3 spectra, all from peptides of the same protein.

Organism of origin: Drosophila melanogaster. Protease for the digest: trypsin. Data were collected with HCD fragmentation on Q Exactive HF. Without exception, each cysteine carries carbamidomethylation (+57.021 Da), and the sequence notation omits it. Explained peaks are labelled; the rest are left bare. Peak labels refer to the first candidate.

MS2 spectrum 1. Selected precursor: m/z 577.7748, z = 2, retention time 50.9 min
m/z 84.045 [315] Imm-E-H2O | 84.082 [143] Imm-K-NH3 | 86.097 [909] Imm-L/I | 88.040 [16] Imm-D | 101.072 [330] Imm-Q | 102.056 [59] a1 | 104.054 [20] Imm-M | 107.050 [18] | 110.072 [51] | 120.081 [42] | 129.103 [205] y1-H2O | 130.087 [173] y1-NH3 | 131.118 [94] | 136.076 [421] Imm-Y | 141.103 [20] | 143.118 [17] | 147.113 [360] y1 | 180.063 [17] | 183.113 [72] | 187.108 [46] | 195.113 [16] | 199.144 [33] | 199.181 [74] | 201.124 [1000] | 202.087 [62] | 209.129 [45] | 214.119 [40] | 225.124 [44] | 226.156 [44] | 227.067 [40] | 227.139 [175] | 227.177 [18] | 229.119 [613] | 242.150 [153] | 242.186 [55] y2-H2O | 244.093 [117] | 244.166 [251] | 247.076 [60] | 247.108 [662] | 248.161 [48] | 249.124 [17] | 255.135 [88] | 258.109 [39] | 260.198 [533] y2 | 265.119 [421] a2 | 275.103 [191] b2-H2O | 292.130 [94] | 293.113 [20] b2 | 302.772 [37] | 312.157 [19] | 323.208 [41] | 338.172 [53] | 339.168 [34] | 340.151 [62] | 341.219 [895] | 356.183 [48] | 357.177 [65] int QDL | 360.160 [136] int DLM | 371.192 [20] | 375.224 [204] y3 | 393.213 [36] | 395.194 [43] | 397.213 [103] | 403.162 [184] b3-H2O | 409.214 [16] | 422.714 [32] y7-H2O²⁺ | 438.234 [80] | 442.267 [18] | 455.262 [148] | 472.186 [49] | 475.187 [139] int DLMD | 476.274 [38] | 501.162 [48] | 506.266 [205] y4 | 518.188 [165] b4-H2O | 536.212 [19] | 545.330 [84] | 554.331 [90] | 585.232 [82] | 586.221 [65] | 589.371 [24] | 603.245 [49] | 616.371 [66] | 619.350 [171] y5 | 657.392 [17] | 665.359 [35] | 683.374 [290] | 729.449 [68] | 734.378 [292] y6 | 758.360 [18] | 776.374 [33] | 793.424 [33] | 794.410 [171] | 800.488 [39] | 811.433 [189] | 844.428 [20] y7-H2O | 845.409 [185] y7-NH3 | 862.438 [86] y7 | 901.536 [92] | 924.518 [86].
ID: EYQDLMDIK
Match confidence: 0.99

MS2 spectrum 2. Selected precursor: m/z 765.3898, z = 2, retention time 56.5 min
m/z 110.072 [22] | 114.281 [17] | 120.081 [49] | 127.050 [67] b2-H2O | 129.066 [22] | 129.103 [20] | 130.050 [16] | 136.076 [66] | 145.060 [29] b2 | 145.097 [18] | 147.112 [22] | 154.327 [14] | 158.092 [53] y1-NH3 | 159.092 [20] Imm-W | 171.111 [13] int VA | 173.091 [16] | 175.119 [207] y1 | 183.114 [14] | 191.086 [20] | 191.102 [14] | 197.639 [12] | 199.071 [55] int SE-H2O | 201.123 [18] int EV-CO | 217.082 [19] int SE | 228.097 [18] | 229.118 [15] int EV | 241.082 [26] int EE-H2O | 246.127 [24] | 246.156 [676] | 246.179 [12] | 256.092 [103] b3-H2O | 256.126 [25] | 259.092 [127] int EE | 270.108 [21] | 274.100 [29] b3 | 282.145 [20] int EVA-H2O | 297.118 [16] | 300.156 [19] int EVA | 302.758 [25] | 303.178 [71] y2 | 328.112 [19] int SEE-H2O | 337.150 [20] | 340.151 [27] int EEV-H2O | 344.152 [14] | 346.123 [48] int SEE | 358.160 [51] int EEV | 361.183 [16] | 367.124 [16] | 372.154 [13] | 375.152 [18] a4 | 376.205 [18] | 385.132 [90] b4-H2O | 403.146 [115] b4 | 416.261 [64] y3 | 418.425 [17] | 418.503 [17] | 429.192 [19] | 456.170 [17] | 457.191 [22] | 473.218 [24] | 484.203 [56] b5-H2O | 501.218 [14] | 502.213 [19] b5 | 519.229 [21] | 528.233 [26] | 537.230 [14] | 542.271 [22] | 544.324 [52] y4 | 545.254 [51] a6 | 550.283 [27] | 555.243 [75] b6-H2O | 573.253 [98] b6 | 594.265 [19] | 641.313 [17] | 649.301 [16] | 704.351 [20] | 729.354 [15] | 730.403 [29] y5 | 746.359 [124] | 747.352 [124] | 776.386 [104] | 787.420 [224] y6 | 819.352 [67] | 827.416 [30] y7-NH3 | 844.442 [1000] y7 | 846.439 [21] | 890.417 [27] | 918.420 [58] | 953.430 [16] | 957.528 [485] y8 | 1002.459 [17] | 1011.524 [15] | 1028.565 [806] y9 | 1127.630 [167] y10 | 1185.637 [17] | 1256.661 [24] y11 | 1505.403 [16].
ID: GSEEVAIGGWQLQR
Match confidence: 0.99

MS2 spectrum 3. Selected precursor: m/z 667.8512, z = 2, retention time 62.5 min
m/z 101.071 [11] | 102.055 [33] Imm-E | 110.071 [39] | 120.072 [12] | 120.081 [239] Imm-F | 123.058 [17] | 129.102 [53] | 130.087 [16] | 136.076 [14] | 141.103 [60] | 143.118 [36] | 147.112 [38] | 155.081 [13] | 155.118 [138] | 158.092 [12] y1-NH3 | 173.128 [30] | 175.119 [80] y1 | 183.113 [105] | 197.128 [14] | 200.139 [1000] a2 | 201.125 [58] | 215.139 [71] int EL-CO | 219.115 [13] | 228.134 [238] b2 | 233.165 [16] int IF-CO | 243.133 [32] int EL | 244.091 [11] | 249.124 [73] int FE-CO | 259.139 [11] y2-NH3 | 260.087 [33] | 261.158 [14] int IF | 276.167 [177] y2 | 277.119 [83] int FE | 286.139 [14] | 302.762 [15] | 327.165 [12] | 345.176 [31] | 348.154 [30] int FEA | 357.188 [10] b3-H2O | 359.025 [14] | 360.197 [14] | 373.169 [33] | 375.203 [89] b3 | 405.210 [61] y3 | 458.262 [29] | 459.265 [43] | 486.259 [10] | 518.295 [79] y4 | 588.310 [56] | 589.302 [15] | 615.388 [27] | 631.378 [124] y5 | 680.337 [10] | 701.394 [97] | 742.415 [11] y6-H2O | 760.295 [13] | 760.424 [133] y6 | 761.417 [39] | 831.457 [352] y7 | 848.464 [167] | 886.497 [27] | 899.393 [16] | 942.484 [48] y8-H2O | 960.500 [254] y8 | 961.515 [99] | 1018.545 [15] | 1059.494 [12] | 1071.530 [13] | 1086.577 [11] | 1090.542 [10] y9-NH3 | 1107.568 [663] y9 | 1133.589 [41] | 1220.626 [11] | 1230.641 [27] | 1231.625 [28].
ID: NIFEAELLETR
Match confidence: 0.99
Apparently also in the isolation window: LSDGLFLEVANR (2+, m/z 667.36): b2 201.125, y3 360.197, b4 373.169, y4 459.265, b5 486.259, y5 588.310, y6 701.394, y7 848.464, y10 1133.589, y11 1220.626

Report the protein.
Lamin Dm0 (Lam, P08928).

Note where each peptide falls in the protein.
NIFEAELLETR (102-112), EYQDLMDIK (381-389), GSEEVAIGGWQLQR (491-504).

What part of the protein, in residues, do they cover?
Of 622 residues, they cover 34 (5%).